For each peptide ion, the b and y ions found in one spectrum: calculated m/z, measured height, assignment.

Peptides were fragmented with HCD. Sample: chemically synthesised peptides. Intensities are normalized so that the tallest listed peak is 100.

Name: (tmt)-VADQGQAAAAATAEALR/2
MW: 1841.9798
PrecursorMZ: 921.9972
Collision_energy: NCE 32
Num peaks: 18
175.119 23 y1
329.239 46 b1
359.240 23 y3
400.276 23 b2
515.303 100 b3
643.361 15 b4
700.383 8 b5
802.442 8 y8
828.441 15 b6
873.479 8 y9
899.478 15 b7
944.516 15 y10
970.516 8 b8
1015.553 15 y11
1041.553 8 b9
1200.633 15 y13
1328.692 31 y14
1514.756 8 y16

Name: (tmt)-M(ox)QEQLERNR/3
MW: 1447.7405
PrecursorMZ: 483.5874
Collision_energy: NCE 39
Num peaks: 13
175.119 85 y1
223.135 49 y3^2+
289.162 24 y2
344.198 14 y5^2+
377.206 10 b1
408.228 100 y6^2+
445.263 18 y3
472.749 22 y7^2+
505.264 15 b2
536.778 46 y8^2+
574.306 12 y4
634.307 15 b3
762.365 10 b4

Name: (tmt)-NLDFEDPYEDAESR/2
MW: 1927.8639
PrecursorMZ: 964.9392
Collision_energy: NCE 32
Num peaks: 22
175.119 8 y1
262.151 18 y2
344.213 16 b1
391.194 1 y3
457.297 9 b2
462.231 31 y4
572.324 35 b3
577.258 7 y5
719.393 6 b4
848.435 11 b5
963.462 73 b6
966.416 100 y8
1060.515 1 b7
1081.443 5 y9
1210.486 2 y10
1223.578 2 b8
1352.621 2 b9
1357.554 11 y11
1467.648 6 b10
1472.581 4 y12
1585.665 2 y13
1667.727 1 b12

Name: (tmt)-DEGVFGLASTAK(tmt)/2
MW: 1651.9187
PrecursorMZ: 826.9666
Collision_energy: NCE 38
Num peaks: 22
345.197 80 b1
376.276 79 y1
447.313 53 y2
474.240 60 b2
531.261 81 b3
548.361 35 y3
630.330 100 b4
635.393 61 y4
706.430 59 y5
777.398 45 b5
819.514 16 y6
834.419 63 b6
876.535 48 y7
947.504 41 b7
1018.541 30 b8
1023.604 43 y8
1105.573 10 b9
1122.672 6 y9
1179.693 13 y10
1206.620 7 b10
1277.657 5 b11
1308.736 10 y11

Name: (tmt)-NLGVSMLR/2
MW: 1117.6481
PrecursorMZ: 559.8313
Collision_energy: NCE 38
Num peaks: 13
175.119 100 y1
288.203 5 y2
344.213 38 b1
419.243 14 y3
457.297 14 b2
506.276 5 y4
514.319 29 b3
613.387 38 b4
662.365 29 y6
700.419 71 b5
775.449 24 y7
831.460 43 b6
944.544 19 b7

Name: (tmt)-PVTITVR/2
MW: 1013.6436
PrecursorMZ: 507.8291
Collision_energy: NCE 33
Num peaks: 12
175.119 100 y1
274.187 5 y2
327.223 3 b1
375.235 3 y3
426.291 14 b2
488.319 4 y4
527.339 31 b3
589.367 12 y5
640.423 33 b4
688.435 12 y6
741.471 57 b5
840.539 20 b6

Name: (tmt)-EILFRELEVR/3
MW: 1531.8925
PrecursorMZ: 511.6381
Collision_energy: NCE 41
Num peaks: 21
175.119 58 y1
274.187 100 y2
359.213 49 b1
401.233 2 y6^2+
403.230 14 y3
444.779 16 b5^2+
472.297 80 b2
474.767 4 y7^2+
509.300 24 b6^2+
516.314 29 y4
531.309 7 y8^2+
565.842 20 b7^2+
585.381 64 b3
587.851 20 y9^2+
630.363 73 b8^2+
645.357 39 y5
679.898 8 b9^2+
732.449 16 b4
948.526 2 y7
1061.610 2 y8
1174.694 3 y9

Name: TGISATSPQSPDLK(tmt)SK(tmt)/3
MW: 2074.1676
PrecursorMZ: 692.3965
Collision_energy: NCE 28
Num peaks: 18
159.076 3 b2
272.160 5 b3
359.193 4 b4
376.276 6 y1
430.230 3 b5
463.308 2 y2
467.328 7 y4^2+
531.277 2 b6
573.368 14 y6^2+
616.884 10 y7^2+
618.309 3 b7
680.914 4 y8^2+
729.440 100 y9^2+
772.956 36 y10^2+
823.480 38 y11^2+
858.998 12 y12^2+
902.514 22 y13^2+
1145.729 2 y6

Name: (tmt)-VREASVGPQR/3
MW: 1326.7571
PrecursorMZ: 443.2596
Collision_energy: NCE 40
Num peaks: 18
175.119 100 y1
200.619 7 y3^2+
229.130 5 y4^2+
243.174 11 b2^2+
303.178 5 y2
307.695 4 b3^2+
329.239 7 b1
386.729 28 b5^2+
400.230 15 y3
436.264 9 b6^2+
457.252 51 y4
464.774 55 b7^2+
556.320 18 y5
577.330 10 b9^2+
643.352 18 y6
714.389 12 y7
772.451 4 b5
843.432 9 y8